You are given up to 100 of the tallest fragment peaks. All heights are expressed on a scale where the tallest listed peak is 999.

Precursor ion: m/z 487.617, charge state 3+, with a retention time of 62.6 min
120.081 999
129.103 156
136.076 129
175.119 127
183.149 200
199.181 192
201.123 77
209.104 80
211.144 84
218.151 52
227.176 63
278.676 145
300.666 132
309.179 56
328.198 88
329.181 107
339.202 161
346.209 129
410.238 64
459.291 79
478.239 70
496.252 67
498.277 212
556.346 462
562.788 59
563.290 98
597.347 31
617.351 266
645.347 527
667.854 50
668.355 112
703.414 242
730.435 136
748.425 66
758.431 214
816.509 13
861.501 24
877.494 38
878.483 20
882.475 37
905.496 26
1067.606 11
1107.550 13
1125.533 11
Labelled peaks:
y2 218.151
y3 346.209
y4 459.291
y5 556.346
y5(2+) 278.676
y6 703.414
y7 816.509
y11(2+) 617.351
b5 498.277
b6 645.347
b7 758.431
b8 905.496
y1-18 129.103
y2-17 201.123
y3-18 328.198
y3-17 329.181
a7 730.435
internal PI-28 183.149
internal PI 211.144
internal PIQ 339.202
internal PIQA 410.238
imm. F 120.081
Assignment: ARGVNFLFPIQAK
Confidence: near certain, 99%
PTMs: none | Elemental formula: C69H109N19O16 | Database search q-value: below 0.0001 | From protein: Nucleolar RNA helicase 2 (Ddx21, Q9JIK5) | Stretches of unproven order: A1-R2, G3-N5, A12-K13

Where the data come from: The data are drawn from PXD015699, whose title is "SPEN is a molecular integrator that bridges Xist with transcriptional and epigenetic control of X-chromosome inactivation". Origin (species): Mus musculus. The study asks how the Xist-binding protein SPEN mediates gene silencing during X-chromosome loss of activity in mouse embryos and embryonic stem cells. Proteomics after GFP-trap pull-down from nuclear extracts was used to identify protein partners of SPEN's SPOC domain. The protein sample was treated with trypsin for digestion. MS instrument: Q Exactive HF-X | fragmentation: HCD.